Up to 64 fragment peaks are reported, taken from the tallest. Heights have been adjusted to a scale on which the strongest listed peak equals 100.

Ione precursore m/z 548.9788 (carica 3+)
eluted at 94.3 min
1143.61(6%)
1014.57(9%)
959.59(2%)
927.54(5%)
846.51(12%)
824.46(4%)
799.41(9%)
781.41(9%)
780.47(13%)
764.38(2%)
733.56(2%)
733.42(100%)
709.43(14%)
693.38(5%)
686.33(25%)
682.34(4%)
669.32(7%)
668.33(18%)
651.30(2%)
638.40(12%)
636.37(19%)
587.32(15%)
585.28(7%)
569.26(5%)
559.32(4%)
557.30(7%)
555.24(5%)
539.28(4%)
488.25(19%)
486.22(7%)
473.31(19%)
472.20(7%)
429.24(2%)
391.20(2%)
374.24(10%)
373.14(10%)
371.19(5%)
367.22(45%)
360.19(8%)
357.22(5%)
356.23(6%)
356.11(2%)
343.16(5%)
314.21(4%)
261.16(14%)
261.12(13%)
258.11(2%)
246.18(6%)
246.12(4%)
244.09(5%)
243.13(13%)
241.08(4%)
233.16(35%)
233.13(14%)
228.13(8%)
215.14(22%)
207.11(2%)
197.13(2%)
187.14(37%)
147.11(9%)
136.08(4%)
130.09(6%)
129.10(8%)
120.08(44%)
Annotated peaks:
y6	733.42
y6^2+	367.22
a2	187.14
b6	686.33
b2	215.14
y5	636.37
int. PYVQ	488.25
y4	473.31
b6-H2O	668.33
int. PY-CO	233.13
int. EL	243.13
int. PY	261.12
y7	846.51
y3	374.24
int. DQE	373.14
b7	799.41
y1	147.11
b7-H2O	781.41
int. PYV	360.19
y1-H2O	129.10
int. VQ	228.13
b5	557.30
int. DQEL	486.22
y3-H2O	356.23
y2	246.18
y1-NH3	130.09
int. VDQ	343.16
y3-NH3	357.22
int. DQ	244.09
int. QEL	371.19
b5-H2O	539.28
b3	314.21
imm. Y	136.08
int. QE	258.11
int. YVQ	391.20
b2-H2O	197.13
b4	429.24
y8	959.59
Proposed sequence: TIVDQELLPYVQVK
Estimated confidence: 99%
Molecular formula: C76H125N17O23 | Monoisotopic mass: 1643.9134 Da | Precursor mass error: +0.7 ppm | Cleavages seen: 12 of 13 | Species: Escherichia coli | Stretches of unproven order: T1-I2
Probably co-isolated: LFLEESFAAGLHALK (3+), giving b2 261.16, y6 638.40, y7 709.43, y8 780.47, y9 927.54, y10 1014.57, y11 1143.61

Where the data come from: Sample: Escherichia coli. Sample details: strain: K-12; material: cell pellet; medium: M9 minimal medium with glucose. The digest was prepared with trypsin. MS2 spectra: HCD, acquired on Q Exactive Plus.